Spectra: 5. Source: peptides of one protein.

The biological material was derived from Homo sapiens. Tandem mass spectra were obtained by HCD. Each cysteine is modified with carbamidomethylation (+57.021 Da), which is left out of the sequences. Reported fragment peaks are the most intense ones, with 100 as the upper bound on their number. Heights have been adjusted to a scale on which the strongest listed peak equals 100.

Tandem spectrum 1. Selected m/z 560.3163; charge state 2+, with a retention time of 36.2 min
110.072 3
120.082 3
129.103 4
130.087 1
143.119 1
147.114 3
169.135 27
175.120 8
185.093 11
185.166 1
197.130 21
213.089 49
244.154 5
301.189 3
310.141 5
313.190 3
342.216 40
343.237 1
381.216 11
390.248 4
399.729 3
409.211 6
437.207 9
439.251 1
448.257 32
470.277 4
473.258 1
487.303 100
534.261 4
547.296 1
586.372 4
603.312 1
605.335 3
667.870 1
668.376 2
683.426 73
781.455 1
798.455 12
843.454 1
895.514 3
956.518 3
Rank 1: (-17.03)-QLPDPVPSKR (confidence 0.99)
Explained peaks:
* 487.30 = y4+
* 683.43 = y6+
* 213.09 = int. PD
* 342.22 = y6++
* 448.26 = y8++
* 197.13 = a2+
* 798.46 = y7+
* 381.22 = int. PVPS
* 185.09 = int. PS
* 437.21 = b4+
* 175.12 = y1+
* 409.21 = a4+
* 310.14 = int. PDP
* 470.28 = y4-NH3+
* 534.26 = b5+
* 586.37 = y5+
* 390.25 = y3+
* 895.51 = y8+
* 313.19 = int. PSK
* 399.73 = y7++
* 439.25 = y8-H2O++
* 473.26 = b9++

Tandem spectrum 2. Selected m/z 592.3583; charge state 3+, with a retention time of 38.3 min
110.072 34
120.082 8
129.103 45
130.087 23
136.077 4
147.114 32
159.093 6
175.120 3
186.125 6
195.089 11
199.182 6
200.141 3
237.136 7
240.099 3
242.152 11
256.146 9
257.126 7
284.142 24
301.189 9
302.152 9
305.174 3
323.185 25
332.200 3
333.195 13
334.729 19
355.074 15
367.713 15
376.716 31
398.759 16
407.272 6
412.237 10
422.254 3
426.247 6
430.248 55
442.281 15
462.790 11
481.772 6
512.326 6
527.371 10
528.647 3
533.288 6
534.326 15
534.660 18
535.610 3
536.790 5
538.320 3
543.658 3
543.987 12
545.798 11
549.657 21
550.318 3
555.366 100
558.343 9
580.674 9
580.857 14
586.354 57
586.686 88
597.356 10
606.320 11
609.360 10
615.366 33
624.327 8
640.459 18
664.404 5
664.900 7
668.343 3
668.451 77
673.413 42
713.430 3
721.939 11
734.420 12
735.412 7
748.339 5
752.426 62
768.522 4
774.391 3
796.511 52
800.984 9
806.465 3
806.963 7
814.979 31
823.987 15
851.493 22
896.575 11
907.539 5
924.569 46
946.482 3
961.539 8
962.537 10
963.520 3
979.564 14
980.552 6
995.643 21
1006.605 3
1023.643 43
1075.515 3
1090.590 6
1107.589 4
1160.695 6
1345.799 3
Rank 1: RIATLLQQVHGKPWK (confidence 0.99)
Explained peaks:
* 555.37 = b5+
* 586.69 = p-NH3+++
* 668.45 = b6+
* 752.43 = y6+
* 586.35 = p-H2O+++
* 430.25 = y3+
* 796.51 = b7+
* 924.57 = b8+
* 129.10 = y1-H2O+
* 1023.64 = b9+
* 673.41 = b12++
* 110.07 = imm(H)
* 615.37 = y5+
* 147.11 = y1+
* 814.98 = b14++
* 376.72 = y6++
* 323.19 = int. HGK
* 284.14 = int. PW
* 130.09 = y1-NH3+
* 851.49 = y7+
* 995.64 = a9+
* 334.73 = b6++
* 640.46 = a6+
* 398.76 = b7++
* 442.28 = b4+
* 580.86 = b10++
* 979.56 = y8+
* 333.20 = y2+
* 195.09 = int. HG
* 462.79 = b8++
* 721.94 = b13++
* 896.58 = a8+
* 545.80 = y9-NH3++
* 242.15 = int. LQ
* 527.37 = a5+
* 412.24 = y3-H2O+
* 609.36 = b11++
* 962.54 = y8-NH3+
* 800.98 = y14-H2O++
* 256.15 = int. PW-CO
* 558.34 = y4+
* 237.14 = int. VH
* 664.90 = b12-NH3++
* 257.13 = int. QQ
* 512.33 = b9++
* 1160.70 = b10+
* 481.77 = y8-NH3++
* 1090.59 = y9-NH3+
* 186.13 = int. GK
* 426.25 = y7++
* 159.09 = imm(W)
* 664.40 = b12-H2O++
* 907.54 = b8-NH3+
* 806.47 = b14-NH3++
* 1006.61 = b9-NH3+
* 422.25 = int. VHGK
* 713.43 = b13-NH3++

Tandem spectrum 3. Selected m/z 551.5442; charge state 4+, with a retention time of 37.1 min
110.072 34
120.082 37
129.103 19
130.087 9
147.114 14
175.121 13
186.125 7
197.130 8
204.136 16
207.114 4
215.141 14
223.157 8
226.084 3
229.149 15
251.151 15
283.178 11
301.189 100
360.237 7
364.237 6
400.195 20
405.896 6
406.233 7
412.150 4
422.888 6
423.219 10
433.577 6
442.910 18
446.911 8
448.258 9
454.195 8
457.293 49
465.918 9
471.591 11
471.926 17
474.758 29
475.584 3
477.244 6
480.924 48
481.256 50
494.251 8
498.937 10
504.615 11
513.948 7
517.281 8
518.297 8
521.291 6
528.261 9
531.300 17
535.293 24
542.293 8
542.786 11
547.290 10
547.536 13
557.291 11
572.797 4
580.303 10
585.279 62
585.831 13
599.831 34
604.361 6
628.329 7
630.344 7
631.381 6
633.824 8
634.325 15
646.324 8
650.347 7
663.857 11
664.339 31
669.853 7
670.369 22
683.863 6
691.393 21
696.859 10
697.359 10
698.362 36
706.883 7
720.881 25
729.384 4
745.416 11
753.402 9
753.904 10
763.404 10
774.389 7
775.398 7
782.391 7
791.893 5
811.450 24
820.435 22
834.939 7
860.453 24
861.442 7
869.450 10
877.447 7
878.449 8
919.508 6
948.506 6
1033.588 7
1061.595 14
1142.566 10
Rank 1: RQDAGGILHIHQNVESFPGK (confidence 0.99)
Explained peaks:
* 301.19 = y3+
* 585.28 = b6+
* 481.26 = b13+++ isotope
* 480.92 = b13+++
* 120.08 = imm(F)
* 698.36 = b7+
* 110.07 = imm(H)
* 599.83 = b11++
* 664.34 = y6+
* 474.76 = b9++
* 720.88 = b13++
* 811.45 = b8+
* 535.29 = y5+
* 670.37 = a7+
* 400.20 = b3+
* 129.10 = y1-H2O+
* 442.91 = b12+++
* 531.30 = b10++
* 204.14 = y2+
* 251.15 = int. LH
* 1061.60 = b10+
* 147.11 = y1+
* 547.54 = p-NH3++++ isotope
* 663.86 = b12++
* 283.18 = y3-H2O+
* 697.36 = y12++ isotope
* 696.86 = y12++
* 547.29 = p-NH3++++
* 753.90 = y13++ isotope
* 1142.57 = y10+
* 869.45 = b16-H2O++
* 763.40 = y7+
* 753.40 = y13++
* 130.09 = y1-NH3+
* 448.26 = y4+
* 528.26 = b5+
* 223.16 = int. LH-CO
* 878.45 = b16++
* 494.25 = y9-H2O++
* 517.28 = y5-H2O+
* 646.32 = y6-H2O+
* 628.33 = y11++
* 513.95 = b14+++
* 186.13 = y2-H2O+
* 406.23 = b8++
* 834.94 = b15++
* 877.45 = y8+
* 364.24 = int. ILH
* 948.51 = b9+

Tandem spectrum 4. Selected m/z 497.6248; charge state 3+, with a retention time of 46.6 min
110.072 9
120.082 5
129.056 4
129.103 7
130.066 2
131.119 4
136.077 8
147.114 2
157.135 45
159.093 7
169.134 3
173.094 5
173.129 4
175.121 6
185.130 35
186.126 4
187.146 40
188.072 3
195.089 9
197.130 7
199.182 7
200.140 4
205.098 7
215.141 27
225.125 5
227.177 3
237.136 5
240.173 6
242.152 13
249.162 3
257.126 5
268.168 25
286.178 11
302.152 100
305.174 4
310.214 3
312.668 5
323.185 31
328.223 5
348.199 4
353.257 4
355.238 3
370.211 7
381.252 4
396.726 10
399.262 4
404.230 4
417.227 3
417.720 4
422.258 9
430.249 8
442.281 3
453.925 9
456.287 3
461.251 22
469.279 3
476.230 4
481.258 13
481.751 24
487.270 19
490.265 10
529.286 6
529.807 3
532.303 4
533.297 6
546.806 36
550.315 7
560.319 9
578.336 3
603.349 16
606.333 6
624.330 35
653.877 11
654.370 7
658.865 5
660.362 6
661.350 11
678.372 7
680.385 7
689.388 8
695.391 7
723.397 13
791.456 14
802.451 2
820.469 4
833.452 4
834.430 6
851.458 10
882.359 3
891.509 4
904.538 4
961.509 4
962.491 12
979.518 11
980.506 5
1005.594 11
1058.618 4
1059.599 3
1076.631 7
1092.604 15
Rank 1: IATLLQQVHGKPW (confidence 0.99)
Explained peaks:
* 302.15 = y2+
* 157.14 = a2+
* 187.15 = int. TL-CO
* 546.81 = y9++
* 185.13 = b2+
* 624.33 = y5+
* 323.19 = int. HGK
* 215.14 = int. TL
* 268.17 = b3-H2O+
* 481.75 = y8-NH3++
* 487.27 = y4+
* 603.35 = y10++
* 1092.60 = y9+
* 242.15 = int. LQ
* 723.40 = y6+
* 962.49 = y8-NH3+
* 653.88 = y11++
* 979.52 = y8+
* 286.18 = b3+
* 851.46 = y7+
* 490.27 = y8++
* 195.09 = int. HG
* 110.07 = imm(H)
* 422.26 = int. VHGK
* 430.25 = y3+
* 689.39 = y12++
* 159.09 = imm(W)
* 680.39 = y12-H2O++
* 197.13 = int. TL-H2O
* 205.10 = y1+
* 370.21 = int. LQQ
* 199.18 = int. LL-CO
* 834.43 = y7-NH3+
* 173.09 = int. AT
* 237.14 = int. VH
* 312.67 = y5++
* 328.22 = int. TLL
* 257.13 = int. QQ
* 186.13 = int. GK
* 417.72 = y7-NH3++
* 381.25 = b4-H2O+
* 399.26 = b4+
* 469.28 = int. LQQV
* 227.18 = int. LL
* 310.21 = int. TLL-H2O
* 355.24 = int. LLQ
* 456.29 = int. TLLQ

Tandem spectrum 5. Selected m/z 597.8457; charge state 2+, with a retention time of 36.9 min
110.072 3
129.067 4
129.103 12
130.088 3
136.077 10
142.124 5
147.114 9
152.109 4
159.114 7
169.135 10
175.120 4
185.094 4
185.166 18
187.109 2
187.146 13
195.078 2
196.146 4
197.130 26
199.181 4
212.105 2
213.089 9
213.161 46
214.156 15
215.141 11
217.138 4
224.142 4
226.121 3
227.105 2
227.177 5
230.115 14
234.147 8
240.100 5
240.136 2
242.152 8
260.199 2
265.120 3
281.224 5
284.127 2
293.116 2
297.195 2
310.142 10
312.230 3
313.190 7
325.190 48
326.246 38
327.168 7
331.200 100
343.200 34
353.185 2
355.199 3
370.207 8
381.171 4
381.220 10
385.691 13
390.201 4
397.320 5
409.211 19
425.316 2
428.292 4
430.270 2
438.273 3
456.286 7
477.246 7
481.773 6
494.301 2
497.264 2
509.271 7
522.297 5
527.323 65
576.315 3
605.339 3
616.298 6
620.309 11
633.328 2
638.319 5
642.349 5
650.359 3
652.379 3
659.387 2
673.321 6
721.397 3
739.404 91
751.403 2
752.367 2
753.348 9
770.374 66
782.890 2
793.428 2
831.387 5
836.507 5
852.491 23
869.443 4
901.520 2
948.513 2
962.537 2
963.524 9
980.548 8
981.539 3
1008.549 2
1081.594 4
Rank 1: LTQLPDPVPSK (confidence 0.99)
Explained peaks:
* 331.20 = y3+
* 739.40 = y7+
* 527.32 = y5+
* 325.19 = b3-H2O+
* 343.20 = b3+
* 197.13 = b2-H2O+
* 852.49 = y8+
* 409.21 = int. PDPV
* 214.16 = int. QL-CO
* 230.12 = int. TQ
* 187.15 = a2+
* 129.10 = y1-H2O+
* 215.14 = b2+
* 310.14 = int. PDP
* 213.09 = int. PD
* 147.11 = y1+
* 963.52 = y9-NH3+
* 370.21 = y7++
* 242.15 = int. QL
* 980.55 = y9+
* 234.15 = y2+
* 313.19 = y3-H2O+
* 456.29 = b4+
* 481.77 = y9-H2O++
* 642.35 = y6+
* 428.29 = a4+
* 185.09 = int. PS
* 1081.59 = y10+
* 130.09 = y1-NH3+
* 721.40 = y7-H2O+
* 438.27 = b4-H2O+
* 650.36 = b6-H2O+
* 212.11 = int. TQ-H2O
* 962.54 = y9-H2O+
* 430.27 = y4+

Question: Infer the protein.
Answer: tRNA wybutosine-synthesizing protein 2 homolog (TRMT12, Q53H54).

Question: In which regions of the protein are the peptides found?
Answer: LTQLPDPVPSK (86-96), QLPDPVPSKR (88-97), RQDAGGILHIHQNVESFPGK (326-345), RIATLLQQVHGKPWK (402-416), IATLLQQVHGKPW (403-415).

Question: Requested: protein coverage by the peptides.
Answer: Residue count: 47 covered of 448 total (10%).